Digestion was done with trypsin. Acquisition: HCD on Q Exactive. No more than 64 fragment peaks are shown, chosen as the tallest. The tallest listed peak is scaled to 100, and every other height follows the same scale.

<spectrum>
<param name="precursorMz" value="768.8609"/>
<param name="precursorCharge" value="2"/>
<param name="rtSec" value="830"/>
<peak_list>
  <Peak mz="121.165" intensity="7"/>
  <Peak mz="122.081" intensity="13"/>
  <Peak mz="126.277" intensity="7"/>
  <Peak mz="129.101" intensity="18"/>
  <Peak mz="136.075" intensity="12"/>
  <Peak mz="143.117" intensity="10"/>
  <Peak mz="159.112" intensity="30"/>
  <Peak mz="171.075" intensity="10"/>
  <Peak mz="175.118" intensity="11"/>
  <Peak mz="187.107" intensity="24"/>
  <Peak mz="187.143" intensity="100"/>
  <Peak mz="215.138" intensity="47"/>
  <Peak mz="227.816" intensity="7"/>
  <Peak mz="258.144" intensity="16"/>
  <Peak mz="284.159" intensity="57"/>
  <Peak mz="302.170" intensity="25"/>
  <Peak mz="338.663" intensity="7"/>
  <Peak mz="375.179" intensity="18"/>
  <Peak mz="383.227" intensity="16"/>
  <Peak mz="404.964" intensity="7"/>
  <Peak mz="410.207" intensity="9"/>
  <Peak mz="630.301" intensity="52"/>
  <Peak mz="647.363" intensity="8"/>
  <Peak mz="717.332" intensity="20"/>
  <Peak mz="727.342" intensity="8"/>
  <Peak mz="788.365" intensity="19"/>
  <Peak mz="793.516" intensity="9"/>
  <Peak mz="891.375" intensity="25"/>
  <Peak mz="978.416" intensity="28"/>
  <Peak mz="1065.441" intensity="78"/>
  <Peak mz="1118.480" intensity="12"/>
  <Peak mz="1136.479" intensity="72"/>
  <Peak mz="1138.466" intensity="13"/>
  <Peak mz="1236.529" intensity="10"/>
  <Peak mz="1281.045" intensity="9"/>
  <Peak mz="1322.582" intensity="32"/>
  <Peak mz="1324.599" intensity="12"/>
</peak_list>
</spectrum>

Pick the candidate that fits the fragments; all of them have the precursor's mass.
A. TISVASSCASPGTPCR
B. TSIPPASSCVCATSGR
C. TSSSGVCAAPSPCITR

A, that is, TISVASSCASPGTPCR. Matched b and y ion counts: 12 for A, 2 for B and 1 for C.

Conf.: 99%
Fragment assignments: 159.112 SV-CO internal, 175.118 y1, 187.107 SV internal, 187.143 a2, 215.138 b2, 258.144 SVA internal, 284.159 b3-H2O, 302.170 b3, 375.179 y3, 383.227 b4-H2O, 630.301 y6, 717.332 y7, 788.365 y8, 891.375 y9, 978.416 y10, 1065.441 y11, 1136.479 y12, 1322.582 y14